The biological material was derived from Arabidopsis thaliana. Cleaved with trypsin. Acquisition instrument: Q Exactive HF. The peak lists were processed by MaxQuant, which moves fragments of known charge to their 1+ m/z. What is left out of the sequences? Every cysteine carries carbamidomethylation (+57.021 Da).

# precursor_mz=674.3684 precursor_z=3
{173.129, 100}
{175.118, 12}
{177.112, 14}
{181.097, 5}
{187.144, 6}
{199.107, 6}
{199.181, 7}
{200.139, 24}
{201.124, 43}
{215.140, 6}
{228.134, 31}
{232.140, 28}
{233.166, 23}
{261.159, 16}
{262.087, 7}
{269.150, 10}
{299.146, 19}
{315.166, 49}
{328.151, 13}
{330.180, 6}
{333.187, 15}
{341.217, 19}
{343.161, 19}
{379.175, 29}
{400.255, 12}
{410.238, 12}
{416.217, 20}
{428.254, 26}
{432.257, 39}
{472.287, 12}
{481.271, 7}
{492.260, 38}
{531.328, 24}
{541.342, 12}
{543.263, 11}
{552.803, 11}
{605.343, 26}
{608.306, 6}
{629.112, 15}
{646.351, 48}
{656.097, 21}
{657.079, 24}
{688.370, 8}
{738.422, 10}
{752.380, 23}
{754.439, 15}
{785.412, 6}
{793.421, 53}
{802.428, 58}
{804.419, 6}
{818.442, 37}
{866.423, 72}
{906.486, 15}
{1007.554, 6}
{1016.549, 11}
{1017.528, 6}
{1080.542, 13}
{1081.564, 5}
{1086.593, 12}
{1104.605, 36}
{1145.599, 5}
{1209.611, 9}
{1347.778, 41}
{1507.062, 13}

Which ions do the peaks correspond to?
a2 (173.129), y1 (175.118), b2 (201.124), y2 (232.140), b3 (315.166), internal NLL (341.217), y3 (379.175), a4 (400.255), b4-H2O (410.238), b4 (428.254), y4 (492.260), b5 (541.342), y5 (605.343), y12-H2O^2 (688.370), y6 (752.380), y7-CH4SO (802.428), y7 (866.423), y9-CH4SO (1016.549), y9 (1080.542), y10-CH4SO (1145.599), y10 (1209.611)

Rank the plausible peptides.
TVNLLSALETINM[Oxidation]LIM[Oxidation]GR
Confidence in the match: near certain

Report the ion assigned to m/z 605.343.
What appears at m/z 605.343 is y5, namely the last 5 residues (LIMGR), charge 1+.

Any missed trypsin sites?
The peptide contains none.